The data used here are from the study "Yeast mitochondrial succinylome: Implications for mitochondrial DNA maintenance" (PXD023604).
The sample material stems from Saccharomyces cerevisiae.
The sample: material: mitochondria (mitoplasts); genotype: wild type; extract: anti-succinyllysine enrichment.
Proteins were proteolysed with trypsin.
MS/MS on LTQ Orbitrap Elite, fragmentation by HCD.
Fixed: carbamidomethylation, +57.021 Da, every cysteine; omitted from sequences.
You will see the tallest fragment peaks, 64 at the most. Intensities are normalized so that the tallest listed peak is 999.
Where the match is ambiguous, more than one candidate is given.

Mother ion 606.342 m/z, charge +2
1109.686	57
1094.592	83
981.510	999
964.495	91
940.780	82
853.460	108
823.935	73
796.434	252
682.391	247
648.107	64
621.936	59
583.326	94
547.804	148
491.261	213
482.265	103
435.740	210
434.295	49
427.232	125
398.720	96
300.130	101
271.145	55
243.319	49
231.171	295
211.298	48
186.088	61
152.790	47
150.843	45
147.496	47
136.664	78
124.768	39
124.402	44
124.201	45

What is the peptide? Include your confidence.
ERPVTVNGQIV, 0.99

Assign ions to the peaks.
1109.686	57 ?
1094.592	83 b10
981.510	999 b9
964.495	91 b9-NH3
940.780	82 ?
853.460	108 b8
823.935	73 ?
796.434	252 b7
682.391	247 b6
648.107	64 ?
621.936	59 ?
583.326	94 b5
547.804	148 b10²⁺
491.261	213 b9²⁺
482.265	103 ?
435.740	210 ?
434.295	49 ?
427.232	125 b8²⁺
398.720	96 b7²⁺
300.130	101 int(NGQ)
271.145	55 ?
243.319	49 ?
231.171	295 y2
211.298	48 ?
186.088	61 int(GQ)
152.790	47 ?
150.843	45 ?
147.496	47 ?
136.664	78 ?
124.768	39 ?
124.402	44 ?
124.201	45 ?

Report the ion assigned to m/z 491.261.
The signal at m/z 491.261 corresponds to b9²⁺, namely the first 9 residues (ERPVTVNGQ), charge 2+.

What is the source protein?
Dihydrolipoyllysine-residue succinyltransferase component of 2-oxoglutarate dehydrogenase complex, mitochondrial (KGD2, P19262), residues 412 to 422.

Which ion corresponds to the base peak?
That's b9 at m/z 981.510, in other words the first 9 residues (ERPVTVNGQ), charge 1+.

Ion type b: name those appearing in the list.
b5, b6, b7, b8, b9 and b10.